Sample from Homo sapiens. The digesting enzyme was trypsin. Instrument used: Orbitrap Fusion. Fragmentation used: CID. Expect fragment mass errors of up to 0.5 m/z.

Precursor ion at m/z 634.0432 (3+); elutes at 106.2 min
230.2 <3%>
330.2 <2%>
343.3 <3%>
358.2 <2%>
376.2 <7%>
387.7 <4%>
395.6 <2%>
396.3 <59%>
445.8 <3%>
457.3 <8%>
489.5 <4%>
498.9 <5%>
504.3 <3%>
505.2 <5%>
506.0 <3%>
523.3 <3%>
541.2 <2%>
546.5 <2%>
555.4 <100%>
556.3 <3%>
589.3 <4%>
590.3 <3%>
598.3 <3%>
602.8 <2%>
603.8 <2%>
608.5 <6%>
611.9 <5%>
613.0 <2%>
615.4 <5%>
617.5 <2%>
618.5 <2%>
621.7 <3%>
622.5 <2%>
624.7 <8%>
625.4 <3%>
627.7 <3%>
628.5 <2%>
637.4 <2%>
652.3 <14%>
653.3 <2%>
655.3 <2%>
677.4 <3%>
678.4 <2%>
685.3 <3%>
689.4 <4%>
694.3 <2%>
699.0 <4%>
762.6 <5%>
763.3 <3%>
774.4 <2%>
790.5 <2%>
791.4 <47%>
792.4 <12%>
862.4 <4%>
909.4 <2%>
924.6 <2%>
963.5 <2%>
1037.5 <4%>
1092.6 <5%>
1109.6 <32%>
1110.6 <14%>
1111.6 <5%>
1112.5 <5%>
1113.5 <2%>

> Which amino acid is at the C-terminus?
K, lysine.

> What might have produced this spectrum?
MK[+229.1629]PVPDLVPGNFK[+229.1629]
Reliability: 0.99

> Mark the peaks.
376.2 -> y1 +K[+229.1629] | 523.3 -> y2 +F | 637.4 -> y3 +N | 694.3 -> y4 +G | 791.4 -> y5 +P | 396.3 -> y5 2+ | 445.8 -> y6 2+ +V | 608.5 -> y9 2+ +PDL | 489.5 -> b2 +MK[+229.1629] | 685.3 -> b4 +PV | 1109.6 -> b8 | 555.4 -> b8 2+ | 689.4 -> b11 2+ +PGN | 358.2 -> y1-H2O | 677.4 -> y4-NH3 | 792.4 -> y5 isotope | 1110.6 -> b8 isotope